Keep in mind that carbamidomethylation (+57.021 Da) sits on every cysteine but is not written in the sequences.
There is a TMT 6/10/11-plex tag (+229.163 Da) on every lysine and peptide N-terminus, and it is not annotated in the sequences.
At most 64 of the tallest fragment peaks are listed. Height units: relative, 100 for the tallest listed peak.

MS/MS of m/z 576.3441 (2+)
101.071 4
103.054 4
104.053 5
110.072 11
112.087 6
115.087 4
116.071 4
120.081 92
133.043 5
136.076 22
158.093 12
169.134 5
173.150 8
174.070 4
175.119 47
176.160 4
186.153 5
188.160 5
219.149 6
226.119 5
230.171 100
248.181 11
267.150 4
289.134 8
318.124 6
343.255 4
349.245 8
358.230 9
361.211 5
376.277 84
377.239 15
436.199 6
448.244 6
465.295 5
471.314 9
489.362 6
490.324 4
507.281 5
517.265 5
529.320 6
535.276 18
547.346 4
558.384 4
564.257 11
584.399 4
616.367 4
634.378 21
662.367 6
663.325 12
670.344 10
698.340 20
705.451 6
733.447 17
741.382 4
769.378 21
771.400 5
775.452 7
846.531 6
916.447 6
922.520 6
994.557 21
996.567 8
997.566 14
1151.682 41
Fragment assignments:
m/z 175.12: y1
m/z 662.37: y6
m/z 775.45: y7
m/z 377.24: b1
m/z 490.32: b2
m/z 547.35: b3
m/z 634.38: b4
m/z 733.45: b5
m/z 846.53: b6
m/z 158.09: y1-NH3
m/z 289.13: y2-NH3
m/z 616.37: b4-H2O
m/z 349.25: a1
m/z 705.45: a5
m/z 1151.68: precursor
m/z 104.05: imm M
m/z 112.09: imm R-NH3
m/z 120.08: imm F
m/z 230.17: tag ion
Best candidate: FLGSVIMR
Reliability: 99%
Modifications: only the fixed ones
Chemical formula: C50[13C]4H91N12[15N]O12S
Calculated monoisotopic mass: 1150.6735 Da
Error: +0.1 ppm
Share of listed intensity explained: 49%
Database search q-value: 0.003
Protein's organism: Homo sapiens

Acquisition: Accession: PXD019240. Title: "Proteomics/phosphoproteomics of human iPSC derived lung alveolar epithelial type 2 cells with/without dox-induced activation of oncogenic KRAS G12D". The sample was obtained from Homo sapiens. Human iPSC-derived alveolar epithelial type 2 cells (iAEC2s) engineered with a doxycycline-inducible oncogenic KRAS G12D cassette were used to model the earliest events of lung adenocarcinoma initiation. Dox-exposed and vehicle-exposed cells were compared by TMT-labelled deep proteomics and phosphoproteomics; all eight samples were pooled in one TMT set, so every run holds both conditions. The sample: strain: iPSC line with NKX2-1 GFP and SFTPC tdTomato reporters; material: iPSC-derived alveolar epithelial type 2 cells; genotype: doxycycline-inducible KRAS G12D in AAVS1; extract: whole proteome; tmt mix: doxycycline vs vehicle. Protease for the digest: trypsin. The mass spectrometer used for acquisition was Q Exactive HF-X. These are deconvoluted peaks, so an ion of higher charge, the precursor included, can appear at its 1+ m/z.